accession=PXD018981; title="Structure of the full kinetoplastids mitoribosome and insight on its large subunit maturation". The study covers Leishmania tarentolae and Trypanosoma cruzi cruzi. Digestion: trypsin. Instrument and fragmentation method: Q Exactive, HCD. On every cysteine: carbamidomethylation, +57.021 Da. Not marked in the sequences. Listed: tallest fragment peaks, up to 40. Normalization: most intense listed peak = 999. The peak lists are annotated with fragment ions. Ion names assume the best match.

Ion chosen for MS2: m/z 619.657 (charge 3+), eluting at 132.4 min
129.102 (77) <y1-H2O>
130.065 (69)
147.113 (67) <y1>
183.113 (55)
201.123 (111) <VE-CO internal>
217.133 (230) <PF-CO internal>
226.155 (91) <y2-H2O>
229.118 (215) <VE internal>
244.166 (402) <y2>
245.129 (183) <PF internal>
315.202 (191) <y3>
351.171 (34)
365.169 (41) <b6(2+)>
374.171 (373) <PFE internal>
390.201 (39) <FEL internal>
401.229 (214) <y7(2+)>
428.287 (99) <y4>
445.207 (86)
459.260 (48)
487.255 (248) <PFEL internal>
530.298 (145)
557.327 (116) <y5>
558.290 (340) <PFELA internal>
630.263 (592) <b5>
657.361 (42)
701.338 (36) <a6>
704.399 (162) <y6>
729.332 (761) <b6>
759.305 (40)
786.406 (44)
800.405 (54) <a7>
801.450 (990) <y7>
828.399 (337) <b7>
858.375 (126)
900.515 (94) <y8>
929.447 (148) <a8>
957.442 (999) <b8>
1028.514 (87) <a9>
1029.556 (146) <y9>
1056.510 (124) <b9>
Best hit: GRDWDVVEVPFELAPK, probability 99%
Elemental formula: C86H129N21O25 | Calculated monoisotopic mass: 1855.9468 Da | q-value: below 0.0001 | From protein: Uncharacterized protein (LtaPh_1015100, A0A640KAA9) | Taxon: Leishmania tarentolae | Residues the ladder does not order: G1-D5